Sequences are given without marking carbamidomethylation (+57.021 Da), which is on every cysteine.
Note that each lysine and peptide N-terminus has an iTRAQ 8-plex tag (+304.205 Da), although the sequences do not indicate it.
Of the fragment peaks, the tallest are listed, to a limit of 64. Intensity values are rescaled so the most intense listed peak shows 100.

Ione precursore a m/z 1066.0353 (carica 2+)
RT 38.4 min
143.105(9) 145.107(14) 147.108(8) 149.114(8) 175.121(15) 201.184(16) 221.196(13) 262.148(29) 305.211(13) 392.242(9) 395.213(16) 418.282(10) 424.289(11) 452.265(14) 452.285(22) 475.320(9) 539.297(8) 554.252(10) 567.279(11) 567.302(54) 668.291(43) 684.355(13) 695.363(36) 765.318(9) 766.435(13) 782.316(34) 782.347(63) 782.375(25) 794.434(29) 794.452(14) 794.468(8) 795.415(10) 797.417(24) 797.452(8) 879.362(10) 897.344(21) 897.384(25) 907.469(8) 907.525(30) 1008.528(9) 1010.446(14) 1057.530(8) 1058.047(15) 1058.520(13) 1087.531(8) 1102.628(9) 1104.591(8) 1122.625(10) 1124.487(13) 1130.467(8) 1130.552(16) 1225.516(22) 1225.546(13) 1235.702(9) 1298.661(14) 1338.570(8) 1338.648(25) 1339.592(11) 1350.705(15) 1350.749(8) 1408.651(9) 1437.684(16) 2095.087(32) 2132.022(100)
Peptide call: FDQVITNLNNNYESR 99%
Intensity explained: 36%; Bonds covered: 12 of 14; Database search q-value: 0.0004; Species: Felis catus; Order not fixed by the main ion series: T6-N7, Y12-E13
Peaks accounted for:
143.105(9)(unknown) 145.107(14)(unknown) 147.108(8)(unknown) 149.114(8)(unknown) 175.121(15)(y1) 201.184(16)(unknown) 221.196(13)(unknown) 262.148(29)(y2) 305.211(13)(tag ion) 392.242(9)(unknown) 395.213(16)(unknown) 418.282(10)(unknown) 424.289(11)(a1) 452.265(14)(unknown) 452.285(22)(b1) 475.320(9)(unknown) 539.297(8)(unknown) 554.252(10)(y4) 567.279(11)(unknown) 567.302(54)(b2) 668.291(43)(y5) 684.355(13)(unknown) 695.363(36)(b3) 765.318(9)(y6-NH3) 766.435(13)(unknown) 782.316(34)(unknown) 782.347(63)(y6) 782.375(25)(unknown) 794.434(29)(b4) 794.452(14)(unknown) 794.468(8)(unknown) 795.415(10)(unknown) 797.417(24)(unknown) 797.452(8)(unknown) 879.362(10)(y7-NH3) 897.344(21)(unknown) 897.384(25)(unknown) 907.469(8)(unknown) 907.525(30)(b5) 1008.528(9)(unknown) 1010.446(14)(unknown) 1057.530(8)(p-NH3++) 1058.047(15)(unknown) 1058.520(13)(unknown) 1087.531(8)(unknown) 1102.628(9)(unknown) 1104.591(8)(b7-H2O) 1122.625(10)(b7) 1124.487(13)(unknown) 1130.467(8)(unknown) 1130.552(16)(unknown) 1225.516(22)(unknown) 1225.546(13)(unknown) 1235.702(9)(b8) 1298.661(14)(unknown) 1338.570(8)(unknown) 1338.648(25)(unknown) 1339.592(11)(unknown) 1350.705(15)(unknown) 1350.749(8)(unknown) 1408.651(9)(unknown) 1437.684(16)(unknown) 2095.087(32)(unknown) 2132.022(100)(unknown)

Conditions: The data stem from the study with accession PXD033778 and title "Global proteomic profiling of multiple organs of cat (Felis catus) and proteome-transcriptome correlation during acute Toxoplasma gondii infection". Biological source: Felis catus. Sample conditions: time: 7 days post-infection. Protein digestion was performed with trypsin. The mass spectrometer was TripleTOF 5600.